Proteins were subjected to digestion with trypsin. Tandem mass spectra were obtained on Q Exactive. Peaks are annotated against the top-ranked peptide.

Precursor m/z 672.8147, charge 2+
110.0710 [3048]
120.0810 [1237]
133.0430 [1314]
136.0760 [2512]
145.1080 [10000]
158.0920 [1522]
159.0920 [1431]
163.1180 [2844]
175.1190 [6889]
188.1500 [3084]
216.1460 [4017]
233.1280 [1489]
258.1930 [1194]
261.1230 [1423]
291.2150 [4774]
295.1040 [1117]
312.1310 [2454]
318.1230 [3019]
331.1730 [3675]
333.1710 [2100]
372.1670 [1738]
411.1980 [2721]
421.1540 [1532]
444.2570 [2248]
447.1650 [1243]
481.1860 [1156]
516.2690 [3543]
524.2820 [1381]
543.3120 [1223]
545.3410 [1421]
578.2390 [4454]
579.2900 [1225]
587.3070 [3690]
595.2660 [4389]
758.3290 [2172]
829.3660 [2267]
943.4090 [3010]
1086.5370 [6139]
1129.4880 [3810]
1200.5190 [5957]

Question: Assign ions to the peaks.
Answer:
175.12 y1
595.27 y4
758.33 y5
829.37 y6
943.41 y7
1129.49 y8
216.15 b1
516.27 b3
587.31 b4
158.09 y1-NH3
318.12 y2-NH3
481.19 y3-NH3
578.24 y4-NH3
188.15 a1
233.13 internal YP-CO
261.12 internal YP
372.17 internal WNA
421.15 internal PYC(+57.02)
133.04 immonium C(cam)
136.08 immonium Y
159.09 immonium W
145.11 intact tag

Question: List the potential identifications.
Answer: (+144.10)-AWNAYPYC(+57.02)R [near certain]